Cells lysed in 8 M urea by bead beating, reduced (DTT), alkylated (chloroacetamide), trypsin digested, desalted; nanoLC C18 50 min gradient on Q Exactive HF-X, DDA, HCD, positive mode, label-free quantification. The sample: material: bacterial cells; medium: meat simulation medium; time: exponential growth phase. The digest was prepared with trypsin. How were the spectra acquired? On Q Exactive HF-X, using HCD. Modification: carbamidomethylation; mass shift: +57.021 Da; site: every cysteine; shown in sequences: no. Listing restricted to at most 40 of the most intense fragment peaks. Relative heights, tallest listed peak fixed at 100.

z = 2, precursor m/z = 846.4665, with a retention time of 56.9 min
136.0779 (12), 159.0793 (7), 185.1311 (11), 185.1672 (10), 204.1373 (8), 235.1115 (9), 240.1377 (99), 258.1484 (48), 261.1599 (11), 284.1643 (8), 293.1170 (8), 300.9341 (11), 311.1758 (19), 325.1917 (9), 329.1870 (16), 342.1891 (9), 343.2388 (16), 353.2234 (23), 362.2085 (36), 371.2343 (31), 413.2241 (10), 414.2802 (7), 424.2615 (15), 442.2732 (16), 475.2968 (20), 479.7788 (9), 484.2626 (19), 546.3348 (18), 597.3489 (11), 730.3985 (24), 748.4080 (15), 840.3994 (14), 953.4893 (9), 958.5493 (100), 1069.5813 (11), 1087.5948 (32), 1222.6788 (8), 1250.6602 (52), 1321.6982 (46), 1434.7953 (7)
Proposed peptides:
1. MPIQSDVTVLYALNK, 60%
Assigned peaks: {"imm. Y": 136.0779, "y2": 261.1599, "b3": 342.1891, "b9-H2O": 953.4893, "y11": 1222.6788}